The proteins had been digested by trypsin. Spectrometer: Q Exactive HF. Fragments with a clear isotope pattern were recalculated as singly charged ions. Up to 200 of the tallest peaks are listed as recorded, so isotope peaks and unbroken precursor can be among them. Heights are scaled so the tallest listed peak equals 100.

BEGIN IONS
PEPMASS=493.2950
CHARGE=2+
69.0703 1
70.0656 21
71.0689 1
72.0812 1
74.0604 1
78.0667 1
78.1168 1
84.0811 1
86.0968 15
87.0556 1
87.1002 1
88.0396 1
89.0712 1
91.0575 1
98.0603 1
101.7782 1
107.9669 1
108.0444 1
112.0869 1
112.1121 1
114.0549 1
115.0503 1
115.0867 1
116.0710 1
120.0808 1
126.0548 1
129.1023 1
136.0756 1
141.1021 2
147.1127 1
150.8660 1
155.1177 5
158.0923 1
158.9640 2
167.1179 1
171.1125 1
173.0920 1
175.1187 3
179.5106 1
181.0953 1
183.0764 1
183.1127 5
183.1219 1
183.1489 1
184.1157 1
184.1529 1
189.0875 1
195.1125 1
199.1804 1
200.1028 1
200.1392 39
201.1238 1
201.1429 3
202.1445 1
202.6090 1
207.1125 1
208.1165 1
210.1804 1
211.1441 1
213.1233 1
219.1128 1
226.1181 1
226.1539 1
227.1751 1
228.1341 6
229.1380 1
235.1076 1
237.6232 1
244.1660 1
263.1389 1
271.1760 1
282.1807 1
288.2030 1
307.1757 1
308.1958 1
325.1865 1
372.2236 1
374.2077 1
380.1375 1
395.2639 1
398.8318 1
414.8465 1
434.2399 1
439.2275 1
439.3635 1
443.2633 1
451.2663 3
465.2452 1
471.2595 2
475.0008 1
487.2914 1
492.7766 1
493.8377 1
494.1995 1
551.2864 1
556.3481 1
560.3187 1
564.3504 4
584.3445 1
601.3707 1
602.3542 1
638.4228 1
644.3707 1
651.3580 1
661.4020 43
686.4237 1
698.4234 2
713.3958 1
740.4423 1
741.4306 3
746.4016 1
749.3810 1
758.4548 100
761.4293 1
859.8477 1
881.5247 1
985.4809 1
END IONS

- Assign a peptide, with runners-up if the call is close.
  NIPPLYIR, probability 99%

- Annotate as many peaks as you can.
  175.12 y1, 288.20 y2, 451.27 y3, 564.35 y4, 661.40 y5, 758.45 y6, 228.13 b2, 325.19 b3, 158.09 y1-NH3, 271.18 y2-NH3, 434.24 y3-NH3, 644.37 y5-NH3, 741.43 y6-NH3, 307.18 b3-H2O, 87.06 a1, 200.14 a2, 167.12 internal PP-CO, 183.15 internal IP-CO, 195.11 internal PP, 211.14 internal IP, 308.20 internal IPP, 374.21 internal PLY, 471.26 internal PPLY, 487.29 internal PLYI, 584.34 internal PPLYI, 70.07 P immonium, 86.10 L/I immonium, 112.09 R-NH3 immonium, 136.08 Y immonium, 71.07 P immonium iso1, 87.10 L/I immonium iso1, 184.15 internal IP-CO iso1, 201.14 a2 iso1, 202.14 a2 iso2, 229.14 b2 iso1

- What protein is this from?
  ABC uptake transporter, permease protein (NVIE_024170, A0A060HU95), residues 164 to 171.

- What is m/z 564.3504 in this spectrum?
  Peak m/z 564.3504 -> y4: the last 4 residues (LYIR), charge 1+.

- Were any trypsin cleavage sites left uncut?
  No.

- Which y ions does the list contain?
  y1, y2, y3, y4, y5 and y6.